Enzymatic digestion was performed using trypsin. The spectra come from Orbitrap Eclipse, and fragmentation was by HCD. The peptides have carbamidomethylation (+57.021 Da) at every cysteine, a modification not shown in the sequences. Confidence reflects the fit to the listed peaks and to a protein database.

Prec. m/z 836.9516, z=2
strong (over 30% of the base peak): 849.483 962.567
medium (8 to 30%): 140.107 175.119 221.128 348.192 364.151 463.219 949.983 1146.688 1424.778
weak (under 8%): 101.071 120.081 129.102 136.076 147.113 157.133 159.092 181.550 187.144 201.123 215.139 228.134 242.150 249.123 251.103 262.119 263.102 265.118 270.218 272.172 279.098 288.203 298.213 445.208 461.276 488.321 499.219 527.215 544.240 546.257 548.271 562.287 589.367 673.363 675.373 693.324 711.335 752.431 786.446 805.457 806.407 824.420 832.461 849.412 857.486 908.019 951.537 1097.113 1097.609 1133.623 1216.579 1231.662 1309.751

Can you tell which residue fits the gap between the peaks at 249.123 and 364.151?
Delta = 115.028; match: aspartate (D) (residue mass 115.027).

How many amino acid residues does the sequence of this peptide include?
Number of residues: 13.

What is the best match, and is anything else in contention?
TFDYK[+56.0262]IPYTTVLR (good)

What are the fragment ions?
y(1)	175.119
y(2)	288.203
y(4)	488.321
y(5)	589.367
y(6)	752.431
y(7)	849.483
y(8)	962.567
y(9)	1146.688
y(10)	1309.751
y(11)	1424.778
b(2)	249.123
b(3)	364.151
b(4)	527.215
b(5)	711.335
b(6)	824.420
y(7)-NH3	832.461
b(5)-H2O	693.324
b(6)-H2O	806.407
a(2)	221.128
a(4)	499.219
TV internal	201.123
DY-CO internal	251.103
FD internal	263.102
YT internal	265.118
K[+56.0262]I-CO internal	270.218
DY internal	279.098
K[+56.0262]I internal	298.213
YK[+56.0262] internal	348.192
YK[+56.0262]I internal	461.276
DYK[+56.0262] internal	463.219
PYTTV internal	562.287
PYTTVL internal	675.373
imm F	120.081
imm Y	136.076